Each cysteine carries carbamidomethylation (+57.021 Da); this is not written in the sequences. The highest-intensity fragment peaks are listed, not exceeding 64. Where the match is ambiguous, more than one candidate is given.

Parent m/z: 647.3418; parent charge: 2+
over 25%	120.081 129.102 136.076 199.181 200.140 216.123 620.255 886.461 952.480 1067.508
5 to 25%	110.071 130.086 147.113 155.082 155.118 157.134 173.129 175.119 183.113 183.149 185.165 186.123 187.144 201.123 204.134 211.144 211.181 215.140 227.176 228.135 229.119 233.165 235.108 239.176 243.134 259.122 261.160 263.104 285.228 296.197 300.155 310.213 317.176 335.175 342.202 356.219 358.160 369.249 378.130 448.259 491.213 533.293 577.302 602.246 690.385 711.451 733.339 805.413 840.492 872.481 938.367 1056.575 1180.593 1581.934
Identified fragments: 147.113: y1 +K, 204.134: y2 +G, 335.175: y3 +M, 448.259: y4 +L, 577.302: y5 +E, 690.385: y6 +L, 805.413: y7 +D, 952.480: y8 +F, 1067.508: y9 +D, 1180.593: y10 +I, 227.176: b2 +LI, 342.202: b3 +D, 129.102: y1-H2O, 130.086: y1-NH3, 186.123: y2-H2O, 199.181: a2, 201.123: internal ID-CO, 215.140: internal LE-CO, 229.119: internal ID, 235.108: internal DF-CO, 243.134: internal LE, 263.104: internal DF, 356.219: internal LEL, 358.160: internal DLE, 378.130: internal DFD, 491.213: internal IDFD, 120.081: immonium F
Interpretation: LIDFDLELMGK
ID confidence: 0.99
Mods: none | Bond coverage: 10 of 10 | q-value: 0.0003 | Order taken from the database: none

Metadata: Protein digestion was performed with trypsin. Mass spectrometer used: Orbitrap Exploris 480.